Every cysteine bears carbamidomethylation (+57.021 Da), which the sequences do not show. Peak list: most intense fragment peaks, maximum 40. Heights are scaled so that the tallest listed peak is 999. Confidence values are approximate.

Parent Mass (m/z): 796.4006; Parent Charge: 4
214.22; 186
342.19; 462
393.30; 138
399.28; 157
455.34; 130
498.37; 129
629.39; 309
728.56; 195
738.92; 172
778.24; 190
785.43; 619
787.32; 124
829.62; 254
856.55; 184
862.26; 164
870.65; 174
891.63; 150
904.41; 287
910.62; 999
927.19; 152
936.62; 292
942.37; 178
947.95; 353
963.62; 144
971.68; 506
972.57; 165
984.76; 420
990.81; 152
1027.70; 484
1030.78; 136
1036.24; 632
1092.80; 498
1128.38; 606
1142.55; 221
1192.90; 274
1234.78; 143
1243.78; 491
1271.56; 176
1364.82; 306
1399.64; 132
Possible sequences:
- VNQIGSVTEAIQACKLAQENGWGVMVSHR, 99%
Modified residues: only the fixed ones; Formula: C135H220N42O43S2; Matched intensity: 61%; Cleavages seen: 19 of 28; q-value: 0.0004; Protein match: Alpha-enolase (ENO2, A0A6J0UNW7); Location: 344-372; Organism: Pogona vitticeps; Order not shown by the fragments: V1-N2, G5-S6, V7-T8, Q12-A13, K15-A17, N20-G21, S27-R29
Explained peaks:
mz,ion
1036.24,y18²⁺
785.43,y7
1128.38,y20²⁺
971.68,y8
1092.80,y19²⁺
342.19,b3
947.95,y26³⁺ or b18-H2O²⁺
629.39,y5
1364.82,y25²⁺
936.62,y16²⁺
1192.90,y21²⁺
1142.55,y10
728.56,y6
214.22,b2
856.55,y15²⁺
1271.56,y11
972.57,y8 13C
862.26,y23³⁺
399.28,y3
990.81,y27³⁺
393.30,y7²⁺
1399.64,y12
455.34,b4
498.37,y4

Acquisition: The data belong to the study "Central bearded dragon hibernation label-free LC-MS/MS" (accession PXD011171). Sampled organism(s): Pogona vitticeps. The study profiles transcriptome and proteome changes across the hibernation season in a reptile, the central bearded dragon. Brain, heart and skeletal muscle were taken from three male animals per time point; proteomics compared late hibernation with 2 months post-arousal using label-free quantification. Protease: trypsin. Spectrometer: Orbitrap Fusion Lumos. Fragment masses are of low resolution, good to about 0.5 m/z.